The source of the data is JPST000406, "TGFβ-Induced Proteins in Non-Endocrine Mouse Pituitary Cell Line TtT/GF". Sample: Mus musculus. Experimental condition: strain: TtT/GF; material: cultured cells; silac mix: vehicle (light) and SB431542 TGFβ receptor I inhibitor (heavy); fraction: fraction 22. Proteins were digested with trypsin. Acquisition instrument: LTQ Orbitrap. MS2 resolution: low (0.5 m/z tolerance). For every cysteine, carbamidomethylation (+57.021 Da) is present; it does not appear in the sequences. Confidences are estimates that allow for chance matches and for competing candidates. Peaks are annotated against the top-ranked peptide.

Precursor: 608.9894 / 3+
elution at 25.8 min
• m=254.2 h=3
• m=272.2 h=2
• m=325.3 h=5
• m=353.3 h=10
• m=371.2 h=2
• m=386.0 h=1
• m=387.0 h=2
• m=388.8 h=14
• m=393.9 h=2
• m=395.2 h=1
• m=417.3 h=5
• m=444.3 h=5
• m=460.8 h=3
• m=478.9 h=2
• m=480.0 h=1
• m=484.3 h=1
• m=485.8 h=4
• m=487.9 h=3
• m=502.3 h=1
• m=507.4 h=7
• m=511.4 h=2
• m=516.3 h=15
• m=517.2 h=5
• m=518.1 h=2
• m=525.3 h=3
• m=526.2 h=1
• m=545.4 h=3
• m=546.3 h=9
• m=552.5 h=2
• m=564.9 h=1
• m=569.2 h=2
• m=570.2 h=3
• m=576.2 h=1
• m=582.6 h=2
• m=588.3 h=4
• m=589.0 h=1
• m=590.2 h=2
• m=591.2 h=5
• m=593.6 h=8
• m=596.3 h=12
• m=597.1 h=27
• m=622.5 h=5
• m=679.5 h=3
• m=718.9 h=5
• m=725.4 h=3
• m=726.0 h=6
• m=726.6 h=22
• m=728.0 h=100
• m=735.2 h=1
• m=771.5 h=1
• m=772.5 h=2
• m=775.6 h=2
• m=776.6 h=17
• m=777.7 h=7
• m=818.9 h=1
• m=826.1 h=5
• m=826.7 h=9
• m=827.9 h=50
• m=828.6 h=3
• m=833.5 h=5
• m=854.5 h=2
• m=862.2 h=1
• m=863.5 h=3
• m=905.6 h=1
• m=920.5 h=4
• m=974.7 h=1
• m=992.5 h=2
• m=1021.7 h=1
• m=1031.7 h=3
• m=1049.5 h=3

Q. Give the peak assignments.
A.
b4-H2O	353.3
y8 2+	388.8
y9 2+	417.3
y10 2+	460.8
y5-H2O	507.4
b11-H2O 2+	516.3
b13-H2O 2+	593.6
b6	596.3
y6	622.5
y15 2+	728.0
y8	776.6
y17 2+	827.9
y9	833.5
y18 2+	863.5
y10	920.5
b11-H2O	1031.7
b11	1049.5

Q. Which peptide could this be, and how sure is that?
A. VATVPQHATSGPGPADVSK[Label:13C(6)]
Estimated confidence: near certain, 99%
Also possible: none in contention

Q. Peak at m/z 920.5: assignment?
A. The ion y10 gives the peak at m/z 920.5; it corresponds to the last 10 residues (SGPGPADVSK), charge 1+.